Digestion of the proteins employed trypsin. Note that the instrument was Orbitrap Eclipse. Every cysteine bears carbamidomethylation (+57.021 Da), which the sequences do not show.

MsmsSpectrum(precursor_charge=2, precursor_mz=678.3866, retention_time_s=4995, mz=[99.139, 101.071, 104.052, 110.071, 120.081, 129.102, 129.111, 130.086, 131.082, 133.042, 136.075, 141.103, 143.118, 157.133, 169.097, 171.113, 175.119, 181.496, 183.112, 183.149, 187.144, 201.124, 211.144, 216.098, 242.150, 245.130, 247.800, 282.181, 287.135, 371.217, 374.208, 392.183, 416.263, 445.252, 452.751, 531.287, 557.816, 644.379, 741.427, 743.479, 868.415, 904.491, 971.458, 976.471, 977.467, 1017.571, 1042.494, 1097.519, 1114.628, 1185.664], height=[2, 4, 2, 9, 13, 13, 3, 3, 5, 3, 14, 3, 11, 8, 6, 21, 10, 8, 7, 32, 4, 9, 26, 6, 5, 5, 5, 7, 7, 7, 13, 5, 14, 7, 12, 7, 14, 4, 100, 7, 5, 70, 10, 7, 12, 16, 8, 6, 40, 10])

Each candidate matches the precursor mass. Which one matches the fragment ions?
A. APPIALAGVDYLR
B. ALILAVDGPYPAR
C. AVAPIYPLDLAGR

Answer: C
Per candidate, the matched b and y ions number 2 for A, 1 for B and 14 for C.

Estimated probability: 0.99
Annotation: 136.08 is Imm-Y | 141.10 is internal AP-CO | 143.12 is a2 | 169.10 is internal AP | 171.11 is b2 | 175.12 is y1 | 183.15 is internal PI-CO | 211.14 is internal PI | 242.15 is b3 | 282.18 is internal API | 371.22 is y7 2+ | 374.21 is internal PIY | 416.26 is y4 | 452.75 is y8 2+ | 531.29 is y5 | 557.82 is y10 2+ | 644.38 is y6 | 741.43 is y7 | 904.49 is y8 | 1017.57 is y9 | 1114.63 is y10 | 1185.66 is y11